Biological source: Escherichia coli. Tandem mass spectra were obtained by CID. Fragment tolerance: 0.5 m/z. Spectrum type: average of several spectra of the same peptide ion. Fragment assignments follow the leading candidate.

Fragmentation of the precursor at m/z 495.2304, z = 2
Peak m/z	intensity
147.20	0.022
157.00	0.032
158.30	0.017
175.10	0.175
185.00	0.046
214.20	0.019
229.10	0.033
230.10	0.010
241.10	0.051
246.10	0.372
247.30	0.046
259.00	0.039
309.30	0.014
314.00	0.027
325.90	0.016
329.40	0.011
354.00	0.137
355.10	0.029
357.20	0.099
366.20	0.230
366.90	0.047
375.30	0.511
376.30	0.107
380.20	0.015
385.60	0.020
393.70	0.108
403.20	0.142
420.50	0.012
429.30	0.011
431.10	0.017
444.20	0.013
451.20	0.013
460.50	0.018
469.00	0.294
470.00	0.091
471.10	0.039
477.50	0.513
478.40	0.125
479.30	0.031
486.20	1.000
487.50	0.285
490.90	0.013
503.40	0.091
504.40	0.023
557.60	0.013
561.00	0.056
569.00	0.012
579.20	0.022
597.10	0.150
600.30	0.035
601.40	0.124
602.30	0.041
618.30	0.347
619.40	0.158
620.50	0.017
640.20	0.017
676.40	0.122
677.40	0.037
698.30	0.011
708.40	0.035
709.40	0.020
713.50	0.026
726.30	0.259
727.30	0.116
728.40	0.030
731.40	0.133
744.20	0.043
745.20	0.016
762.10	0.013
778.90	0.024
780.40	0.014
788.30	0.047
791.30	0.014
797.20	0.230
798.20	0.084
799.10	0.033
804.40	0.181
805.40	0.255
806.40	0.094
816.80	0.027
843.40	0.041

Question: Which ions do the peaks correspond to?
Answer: 175.10: y1 +R; 246.10: y2 +A; 375.30: y3 +E; 503.40: y4 +Q; 618.30: y5 +D; 731.40: y6 +L; 366.20: y6++; 259.00: b2 +EE; 744.20: b6; 229.10: y2-NH3; 600.30: y5-H2O; 713.50: y6-H2O; 843.40: y7-NH3; 241.10: b2-H2O; 354.00: b3-H2O; 726.30: b6-H2O; 357.20: y3-H2O or y6-H2O++; 486.20: p-H2O++; 355.10: b3-H2O iso1; 376.30: y3 iso1; 504.40: y4 iso1; 619.40: y5 iso1; 745.20: b6 iso1

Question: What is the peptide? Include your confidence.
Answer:
- EELDQEAR (very high, 99%)

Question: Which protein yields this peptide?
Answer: Der GTPase-activating protein YihI (yihI, P0A8H6), residues 22 to 29.

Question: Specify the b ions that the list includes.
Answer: b2 and b6.